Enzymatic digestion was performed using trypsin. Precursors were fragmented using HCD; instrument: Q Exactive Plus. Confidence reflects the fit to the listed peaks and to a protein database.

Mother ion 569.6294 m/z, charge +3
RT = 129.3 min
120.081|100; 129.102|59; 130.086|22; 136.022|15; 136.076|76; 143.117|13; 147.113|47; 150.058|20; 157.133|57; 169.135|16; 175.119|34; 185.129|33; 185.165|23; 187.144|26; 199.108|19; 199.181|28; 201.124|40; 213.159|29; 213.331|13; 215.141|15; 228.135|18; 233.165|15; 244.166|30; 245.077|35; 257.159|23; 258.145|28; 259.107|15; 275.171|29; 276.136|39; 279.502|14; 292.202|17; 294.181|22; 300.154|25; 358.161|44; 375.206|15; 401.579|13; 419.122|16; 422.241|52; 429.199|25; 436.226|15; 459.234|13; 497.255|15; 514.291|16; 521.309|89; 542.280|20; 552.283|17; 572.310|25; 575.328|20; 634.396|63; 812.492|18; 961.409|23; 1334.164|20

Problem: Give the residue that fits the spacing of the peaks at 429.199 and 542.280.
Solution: The residue mass of leucine or isoleucine (L/I) is 113.084, which matches the gap of 113.081.

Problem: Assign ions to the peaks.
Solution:
120.081 imm F
521.309 y4
634.396 y5
129.102 y1-H2O
157.133 a2
422.241 y3
147.113 y1
358.161 int LDE
185.129 b2
275.171 y2
258.145 y2-NH3
300.154 b3
429.199 b4
257.159 y2-H2O
130.086 y1-NH3
542.280 b5
514.291 a5
419.122 int MDGD
375.206 int VFQ

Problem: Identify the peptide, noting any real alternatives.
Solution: ALDELMDGDIIVFQK (99%)